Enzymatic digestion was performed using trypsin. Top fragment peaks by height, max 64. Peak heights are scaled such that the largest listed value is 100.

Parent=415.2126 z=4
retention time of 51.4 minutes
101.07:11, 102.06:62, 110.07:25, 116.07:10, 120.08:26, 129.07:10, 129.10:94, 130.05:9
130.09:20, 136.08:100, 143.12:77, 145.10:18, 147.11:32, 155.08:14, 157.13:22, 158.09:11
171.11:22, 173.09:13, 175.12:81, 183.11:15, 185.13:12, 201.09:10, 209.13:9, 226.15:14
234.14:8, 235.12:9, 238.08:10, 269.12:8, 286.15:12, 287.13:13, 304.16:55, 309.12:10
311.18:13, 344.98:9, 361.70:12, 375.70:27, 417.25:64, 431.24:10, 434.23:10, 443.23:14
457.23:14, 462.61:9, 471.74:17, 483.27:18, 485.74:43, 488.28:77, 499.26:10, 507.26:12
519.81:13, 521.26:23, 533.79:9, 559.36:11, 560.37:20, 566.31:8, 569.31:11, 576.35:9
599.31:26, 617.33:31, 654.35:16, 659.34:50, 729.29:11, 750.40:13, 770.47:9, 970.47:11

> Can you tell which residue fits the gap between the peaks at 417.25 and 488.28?
For a gap of 71.03, the match is alanine (A), with residue mass 71.04.

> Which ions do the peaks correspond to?
mz,ion
175.12,y1
304.16,y2
417.25,y3
209.13,y3 2+
488.28,y4
617.33,y5
311.18,b7 2+
375.70,b8 2+
457.23,b9 2+
970.47,b10
485.74,b10 2+
521.26,b11 2+
158.09,y1-NH3
286.15,y2-H2O
287.13,y2-NH3
599.31,y5-H2O
101.07,internal GA-CO
129.07,internal GA
143.12,internal IG-CO
157.13,internal AL-CO
171.11,internal IG
173.09,internal AE-CO
185.13,internal AL
201.09,internal AE
102.06,immonium E
110.07,immonium H
136.08,immonium Y

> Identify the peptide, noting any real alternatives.
KIGGHGAEYGAEALER, probability 0.99